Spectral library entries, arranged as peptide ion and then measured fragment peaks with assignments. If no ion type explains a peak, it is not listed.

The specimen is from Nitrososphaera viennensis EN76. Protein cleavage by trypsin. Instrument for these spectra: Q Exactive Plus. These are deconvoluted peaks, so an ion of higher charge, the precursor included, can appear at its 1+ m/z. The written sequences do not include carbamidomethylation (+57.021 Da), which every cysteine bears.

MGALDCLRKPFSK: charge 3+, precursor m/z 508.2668
129.103;299(y1-H2O) 130.086;81(y1-NH3) 147.113;122(y1) 157.134;68(internal AL-CO) 161.074;95(a2) 185.128;17(internal AL) 189.069;322(b2) 216.134;16(y2-H2O) 234.145;185(y2) 242.150;17(internal GAL)
260.106;101(b3) 478.267;154(y4) 518.289;82(y8(2+)) 667.860;97(y11(2+)) 1150.604;37(y9) 1373.733;107(y12-H2O) 1391.746;999(y12)
Certainty: near certain, 99%